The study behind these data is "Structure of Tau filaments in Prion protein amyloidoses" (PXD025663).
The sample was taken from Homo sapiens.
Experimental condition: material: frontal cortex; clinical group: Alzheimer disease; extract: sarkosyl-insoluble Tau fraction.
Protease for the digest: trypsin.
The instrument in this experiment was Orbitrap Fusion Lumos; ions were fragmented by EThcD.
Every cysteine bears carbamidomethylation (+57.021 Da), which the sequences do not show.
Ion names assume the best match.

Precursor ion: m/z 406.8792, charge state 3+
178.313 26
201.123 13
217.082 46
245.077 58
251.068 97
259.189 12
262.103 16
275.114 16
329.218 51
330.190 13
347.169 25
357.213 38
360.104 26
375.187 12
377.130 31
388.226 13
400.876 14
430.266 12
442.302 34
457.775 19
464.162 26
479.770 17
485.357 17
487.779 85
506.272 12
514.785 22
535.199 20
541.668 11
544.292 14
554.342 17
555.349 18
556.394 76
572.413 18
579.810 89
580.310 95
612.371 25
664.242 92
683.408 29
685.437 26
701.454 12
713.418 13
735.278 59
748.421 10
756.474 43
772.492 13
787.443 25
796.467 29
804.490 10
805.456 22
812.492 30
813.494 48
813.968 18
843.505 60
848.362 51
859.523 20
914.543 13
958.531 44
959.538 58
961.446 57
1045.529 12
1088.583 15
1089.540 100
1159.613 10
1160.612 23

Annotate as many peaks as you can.
y5 = 572.413, y6 = 701.454, y7 = 772.492, y8 = 859.523, y8^2+ = 430.266, y9^2+ = 487.779, z2 = 259.189, z4 = 485.357, z5 = 556.394, z6 = 685.437, z7 = 756.474, z8 = 843.505, z9 = 958.531, z9^2+ = 479.770, z10^2+ = 544.292, b2 = 245.077, b3 = 360.104, c2 = 262.103, c3 = 377.130, c4 = 464.162, c5 = 535.199, c6 = 664.242, c7 = 735.278, c8 = 848.362, c9 = 961.446, c10 = 1089.540, z9+1 = 959.538, z10+1 = 1088.583, a2 = 217.082, precursor-18^3+ = 400.876

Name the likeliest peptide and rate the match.
DEDSAEALLKK
Probability: 0.99

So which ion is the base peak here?
mz=1089.540; ion=c10; description=the first 10 residues (DEDSAEALLK), charge 1+

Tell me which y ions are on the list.
y5, y6, y7, y8 and y9.